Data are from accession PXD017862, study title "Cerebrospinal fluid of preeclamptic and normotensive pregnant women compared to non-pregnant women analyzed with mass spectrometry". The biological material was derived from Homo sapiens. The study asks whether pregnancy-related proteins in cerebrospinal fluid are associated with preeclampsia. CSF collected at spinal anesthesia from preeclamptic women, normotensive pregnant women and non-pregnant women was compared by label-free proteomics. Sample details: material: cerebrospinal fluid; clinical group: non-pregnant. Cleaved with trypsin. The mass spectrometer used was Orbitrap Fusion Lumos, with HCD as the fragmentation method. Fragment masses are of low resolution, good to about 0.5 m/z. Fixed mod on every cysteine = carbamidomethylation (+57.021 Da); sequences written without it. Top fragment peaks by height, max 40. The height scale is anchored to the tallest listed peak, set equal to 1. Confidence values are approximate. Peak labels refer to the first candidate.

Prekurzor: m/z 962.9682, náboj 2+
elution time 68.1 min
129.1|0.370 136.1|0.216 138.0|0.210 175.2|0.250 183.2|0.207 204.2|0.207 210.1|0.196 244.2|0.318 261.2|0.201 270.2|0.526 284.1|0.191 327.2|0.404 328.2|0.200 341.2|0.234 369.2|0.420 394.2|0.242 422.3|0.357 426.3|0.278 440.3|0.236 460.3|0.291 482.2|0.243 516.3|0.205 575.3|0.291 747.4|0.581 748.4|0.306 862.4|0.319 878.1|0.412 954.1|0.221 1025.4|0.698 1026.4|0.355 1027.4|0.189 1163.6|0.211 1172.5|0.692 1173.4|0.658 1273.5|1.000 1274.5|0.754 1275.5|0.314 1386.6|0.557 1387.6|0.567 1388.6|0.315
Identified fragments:
- y1 +R, 175.2
- y4 +LTA, 460.3
- y5 +D, 575.3
- y7 +GD, 747.4
- y8 +D, 862.4
- y9 +Y, 1025.4
- y10 +F, 1172.5
- y11 +T, 1273.5
- y12 +L, 1386.6
- y16²⁺, 878.1
- b5, 440.3
- precursor-H2O²⁺, 954.1
- Imm-Y, 136.1
- y7+i, 748.4
- y9+i, 1026.4
- y11+i, 1274.5
- y12+i, 1387.6
Call: IGPGDVLTFYDGDDLTAR
Certainty: 0.99
PTMs: none
Calculated mass: 1923.9214 Da
Precursor mass error: +0.2 ppm
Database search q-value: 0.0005
Source protein: Seizure protein 6 homolog (SEZ6, Q53EL9)
Species: Homo sapiens